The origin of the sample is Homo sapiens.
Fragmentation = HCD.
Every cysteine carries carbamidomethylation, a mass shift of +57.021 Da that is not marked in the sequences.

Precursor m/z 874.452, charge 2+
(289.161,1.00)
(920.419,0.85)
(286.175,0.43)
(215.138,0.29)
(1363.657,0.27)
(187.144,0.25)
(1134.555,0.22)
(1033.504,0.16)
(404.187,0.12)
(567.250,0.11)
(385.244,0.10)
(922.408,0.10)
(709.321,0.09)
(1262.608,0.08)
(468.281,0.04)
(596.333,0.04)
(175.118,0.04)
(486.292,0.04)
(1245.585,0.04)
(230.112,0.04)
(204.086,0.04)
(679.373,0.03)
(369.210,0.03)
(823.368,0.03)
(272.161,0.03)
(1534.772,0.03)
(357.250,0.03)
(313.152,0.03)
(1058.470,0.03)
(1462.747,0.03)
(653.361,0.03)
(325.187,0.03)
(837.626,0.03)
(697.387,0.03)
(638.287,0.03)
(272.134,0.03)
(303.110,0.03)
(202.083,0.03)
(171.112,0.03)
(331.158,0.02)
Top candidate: TIAVTQTLPNAAYN[+0.9840]NR 99%
Modified residues: deamidation on N14; Monoisotopic mass: 1746.8901 Da; Intensity explained: 92%; Source protein: Olfactomedin-4 (OLFM4, Q6UX06); Position in protein: 357-372; Species: Homo sapiens; Order not fixed by the main ion series: T1-I2
Peak identities:
mz,ion
289.16,y2
920.42,y8
286.18,b3
215.14,b2
1363.66,y12
187.14,a2
1134.56,y10
1033.50,y9
404.19,y3
567.25,y4
385.24,b4
709.32,y6
1262.61,y11
468.28,b5-H2O
596.33,b6-H2O
175.12,y1
486.29,b5
1245.59,y11-NH3
230.11,internal-TQ
823.37,y7
272.16,internal-AVT
357.25,a4
313.15,internal-TQT-H2O
325.19,internal-LPN
697.39,b7-H2O
638.29,y5
272.13,y2-NH3
171.11,internal-AV
331.16,internal-TQT